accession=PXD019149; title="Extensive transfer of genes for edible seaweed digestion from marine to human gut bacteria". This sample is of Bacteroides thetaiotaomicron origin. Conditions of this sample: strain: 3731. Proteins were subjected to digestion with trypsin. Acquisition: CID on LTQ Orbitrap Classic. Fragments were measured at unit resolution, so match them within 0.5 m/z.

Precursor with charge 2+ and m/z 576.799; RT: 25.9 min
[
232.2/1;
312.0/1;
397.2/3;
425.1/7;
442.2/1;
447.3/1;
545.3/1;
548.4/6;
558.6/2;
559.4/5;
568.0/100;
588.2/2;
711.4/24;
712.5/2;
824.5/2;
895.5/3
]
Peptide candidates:
1. QEAIYTQATK (0.99)
Modified residues: none | Matched intensity: 86% | Bond coverage: 5 of 9 | Observed mass: 1151.583 Da | Order taken from the database: Q1-E2, Q7-K10
Explained peaks:
m/z 447.3: y4
m/z 548.4: y5
m/z 568.0: precursor-18(2+)
m/z 711.4: y6
m/z 712.5: y6+i
m/z 824.5: y7
m/z 895.5: y8